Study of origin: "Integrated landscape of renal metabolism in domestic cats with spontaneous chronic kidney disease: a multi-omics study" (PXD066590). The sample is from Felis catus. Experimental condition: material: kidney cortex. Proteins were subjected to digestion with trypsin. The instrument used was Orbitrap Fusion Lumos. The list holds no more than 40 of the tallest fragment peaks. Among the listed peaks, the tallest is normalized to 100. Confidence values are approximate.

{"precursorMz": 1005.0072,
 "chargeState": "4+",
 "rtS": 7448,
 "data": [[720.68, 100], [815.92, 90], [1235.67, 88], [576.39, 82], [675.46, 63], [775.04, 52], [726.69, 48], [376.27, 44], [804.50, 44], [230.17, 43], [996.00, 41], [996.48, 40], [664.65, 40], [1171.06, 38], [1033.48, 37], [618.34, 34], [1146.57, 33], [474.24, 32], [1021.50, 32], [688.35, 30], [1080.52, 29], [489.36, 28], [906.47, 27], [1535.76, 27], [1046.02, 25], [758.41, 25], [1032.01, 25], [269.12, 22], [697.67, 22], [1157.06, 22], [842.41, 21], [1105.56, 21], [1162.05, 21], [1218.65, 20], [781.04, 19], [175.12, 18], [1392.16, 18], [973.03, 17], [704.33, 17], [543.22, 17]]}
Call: [TMT6plex]-AEITFDDHK[TMT6plex]N[Deamidated]GSC[Carbamidomethyl]GVSYIAQEPGNYEVSIK[TMT6plex]
Estimated confidence: 98%
Molecular formula: C168[13C]12H277N40[15N]3O58S | Calculated monoisotopic mass: 4016.0082 Da | Explained intensity: 67% | Backbone bonds with an ion: 15 of 29 | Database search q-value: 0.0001 | Organism: Felis catus | Precursor neutral mass: 4016.000 Da
Peak identities:
230.17 intact tag
269.12 internal PGN
376.27 y1
489.36 y2
576.39 y3
618.34 y9++
664.65 b14+++
675.46 y4
697.67 b15+++
726.69 b16+++
758.41 b9++
781.04 b17+++
804.50 y5
815.92 b10++
842.41 b19+++
906.47 b6
996.48 b14++
1021.50 b7
1046.02 b15++
1080.52 b16-H2O++
1157.06 y19-NH3++
1162.05 b17-H2O++
1171.06 b17++
1218.65 y9-NH3
1235.67 y9